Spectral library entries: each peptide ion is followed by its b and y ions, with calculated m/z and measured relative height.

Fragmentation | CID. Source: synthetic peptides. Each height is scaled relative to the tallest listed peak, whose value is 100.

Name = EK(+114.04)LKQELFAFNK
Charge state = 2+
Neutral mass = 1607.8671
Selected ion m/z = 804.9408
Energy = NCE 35
    261.156:32 = y(2)
    370.211:5 = y(6)++
    372.188:31 = b(2)
    408.224:61 = y(3)
    434.732:2 = y(7)++
    479.261:74 = y(4)
    485.272:47 = b(3)
    492.280:3 = b(7)++
    498.761:7 = y(8)++
    565.814:10 = b(8)++
    601.332:20 = b(9)++
    613.367:10 = b(4)
    619.351:4 = y(10)++
    626.330:79 = y(5)
    674.867:28 = b(10)++
    731.888:56 = b(11)++
    739.414:100 = y(6)
    740.420:97 = y(11)++
    741.425:34 = b(5)
    868.456:45 = y(7)
    870.468:23 = b(6)
    983.552:42 = b(7)
    996.515:77 = y(8)
    1124.610:83 = y(9)
    1130.620:42 = b(8)
    1201.658:67 = b(9)
    1237.694:69 = y(10)
    1348.726:56 = b(10)
    1462.769:14 = b(11)

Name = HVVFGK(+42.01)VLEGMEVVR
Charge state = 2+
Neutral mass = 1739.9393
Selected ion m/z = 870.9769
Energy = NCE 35
    336.203:11 = b(3)
    373.256:7 = y(3)
    410.205:2 = y(7)++
    483.271:8 = b(4)
    502.298:8 = y(4)
    516.281:2 = y(9)++
    526.300:4 = b(9)++
    540.293:5 = b(5)
    554.811:4 = b(10)++
    601.334:4 = y(10)++
    620.331:1 = b(11)++
    629.845:4 = y(11)++
    633.339:9 = y(5)
    684.853:14 = b(12)++
    690.360:44 = y(6)
    703.379:5 = y(12)++
    710.398:22 = b(6)
    734.387:4 = b(13)++
    752.913:4 = y(13)++
    783.921:6 = b(14)++
    802.447:4 = y(14)++
    809.467:31 = b(7)
    819.403:35 = y(7)
    922.551:23 = b(8)
    932.487:41 = y(8)
    1031.555:31 = y(9)
    1051.594:32 = b(9)
    1108.615:5 = b(10)
    1201.661:13 = y(10)
    1239.655:9 = b(11)
    1258.682:40 = y(11)
    1368.698:8 = b(12)
    1405.751:65 = y(12)
    1467.766:4 = b(13)
    1504.819:100 = y(13)
    1566.835:19 = b(14)
    1603.888:7 = y(14)

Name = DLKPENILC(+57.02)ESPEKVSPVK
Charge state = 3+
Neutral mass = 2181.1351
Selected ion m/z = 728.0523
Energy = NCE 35
    343.234:1 = y(3)
    430.266:2 = y(4)
    442.266:1 = y(8)++
    485.782:5 = y(9)++
    630.319:2 = y(11)++
    657.429:1 = y(6)
    686.861:2 = y(12)++
    697.352:2 = b(6)
    800.424:3 = y(14)++
    810.436:2 = b(7)
    864.945:2 = y(15)++
    883.525:5 = y(8)
    913.472:100 = y(16)++
    920.461:2 = b(16)++
    923.520:2 = b(8)
    970.557:3 = y(9)
    977.519:5 = y(17)++
    1018.522:4 = b(18)++
    1099.599:2 = y(10)
    1212.593:1 = b(10)
    1259.630:2 = y(11)